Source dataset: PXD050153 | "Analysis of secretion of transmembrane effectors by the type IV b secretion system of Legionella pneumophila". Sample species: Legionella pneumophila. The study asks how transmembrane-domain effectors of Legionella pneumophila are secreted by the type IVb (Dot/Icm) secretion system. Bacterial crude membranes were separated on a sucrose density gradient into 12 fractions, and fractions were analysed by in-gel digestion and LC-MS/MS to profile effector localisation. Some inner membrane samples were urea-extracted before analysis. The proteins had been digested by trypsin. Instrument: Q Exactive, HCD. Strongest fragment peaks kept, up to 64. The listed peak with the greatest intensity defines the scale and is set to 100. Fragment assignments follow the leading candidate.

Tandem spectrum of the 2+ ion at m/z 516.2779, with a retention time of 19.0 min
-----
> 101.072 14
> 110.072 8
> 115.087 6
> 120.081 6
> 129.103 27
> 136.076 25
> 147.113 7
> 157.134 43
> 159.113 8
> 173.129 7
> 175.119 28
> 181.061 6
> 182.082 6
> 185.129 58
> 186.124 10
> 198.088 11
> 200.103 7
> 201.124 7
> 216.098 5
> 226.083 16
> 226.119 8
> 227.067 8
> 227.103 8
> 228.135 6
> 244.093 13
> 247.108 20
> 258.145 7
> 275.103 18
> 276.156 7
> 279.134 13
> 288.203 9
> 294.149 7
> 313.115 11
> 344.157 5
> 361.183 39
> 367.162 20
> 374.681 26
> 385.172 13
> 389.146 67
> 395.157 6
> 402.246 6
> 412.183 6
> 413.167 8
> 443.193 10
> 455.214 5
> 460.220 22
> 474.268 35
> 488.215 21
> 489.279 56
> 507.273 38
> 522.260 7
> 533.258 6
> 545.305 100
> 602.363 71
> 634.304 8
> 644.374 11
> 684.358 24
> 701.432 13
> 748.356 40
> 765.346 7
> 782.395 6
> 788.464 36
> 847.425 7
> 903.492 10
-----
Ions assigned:
101.072 → a1
175.119 → y1
216.098 → a2
226.083 → b2-H2O
227.067 → b2-NH3
244.093 → b2
288.203 → y2
313.115 → b3-H2O
402.246 → y3
412.183 → b4-H2O
413.167 → b4-NH3
489.279 → y4
507.273 → precursor-H2O^2
602.363 → y5
701.432 → y6
788.464 → y7
903.492 → y8
Possible peptides: {"QDSVISNIR": 0.99}
PTMs: none
Error: +0.5 ppm
Intensity explained: 30%
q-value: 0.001
Neutral mass: 1030.541 Da